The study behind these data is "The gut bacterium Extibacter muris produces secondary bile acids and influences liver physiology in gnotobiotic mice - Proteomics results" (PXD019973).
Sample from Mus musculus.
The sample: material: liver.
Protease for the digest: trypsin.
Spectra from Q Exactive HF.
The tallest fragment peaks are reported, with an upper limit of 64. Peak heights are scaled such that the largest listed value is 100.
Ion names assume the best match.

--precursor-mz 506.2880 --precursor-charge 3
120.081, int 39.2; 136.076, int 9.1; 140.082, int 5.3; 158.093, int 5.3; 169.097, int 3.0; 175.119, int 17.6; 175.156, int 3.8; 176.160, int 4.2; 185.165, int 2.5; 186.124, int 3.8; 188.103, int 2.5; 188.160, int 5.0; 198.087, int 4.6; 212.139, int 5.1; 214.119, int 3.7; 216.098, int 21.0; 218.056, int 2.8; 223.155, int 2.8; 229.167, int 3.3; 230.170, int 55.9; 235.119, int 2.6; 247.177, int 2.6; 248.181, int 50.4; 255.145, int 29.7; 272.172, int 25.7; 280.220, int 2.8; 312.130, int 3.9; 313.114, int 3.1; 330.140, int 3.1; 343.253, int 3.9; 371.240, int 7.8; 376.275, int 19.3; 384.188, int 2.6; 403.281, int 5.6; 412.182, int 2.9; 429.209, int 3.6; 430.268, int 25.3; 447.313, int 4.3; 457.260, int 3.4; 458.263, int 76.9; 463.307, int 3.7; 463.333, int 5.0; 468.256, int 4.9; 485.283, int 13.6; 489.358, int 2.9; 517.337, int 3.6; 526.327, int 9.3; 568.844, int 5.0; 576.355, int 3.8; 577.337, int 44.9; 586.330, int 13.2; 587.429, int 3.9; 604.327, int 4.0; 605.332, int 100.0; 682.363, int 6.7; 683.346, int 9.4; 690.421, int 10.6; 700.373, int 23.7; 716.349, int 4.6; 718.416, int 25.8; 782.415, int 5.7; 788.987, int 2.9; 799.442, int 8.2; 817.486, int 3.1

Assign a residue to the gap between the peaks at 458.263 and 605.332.
With a residue mass of 147.068, phenylalanine (F) matches the gap of 147.069.

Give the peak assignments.
605.332 (b3); 458.263 (b2); 230.170 (whole tag); 577.337 (a3); 120.081 (F immonium); 255.145 (y2-17); 718.416 (b4); 272.172 (y2); 430.268 (a2); 700.373 (y6); 216.098 (internal NT); 175.119 (y1); 485.283 (y4); 586.330 (y5); 690.421 (a4); 683.346 (y6-17); 799.442 (y7); 371.240 (y3); 682.363 (y6-18); 782.415 (y7-17); 158.093 (y1-17); 468.256 (y4-17); 198.087 (internal NT-18); 312.130 (internal NTN-18); 186.124 (y3^2); 214.119 (internal VN); 429.209 (internal VNTN); 817.486 (b5); 330.140 (internal NTN); 188.103 (internal NT-28)

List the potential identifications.
[+229.1629]-PMFIVNTNVPR
ID confidence: 99%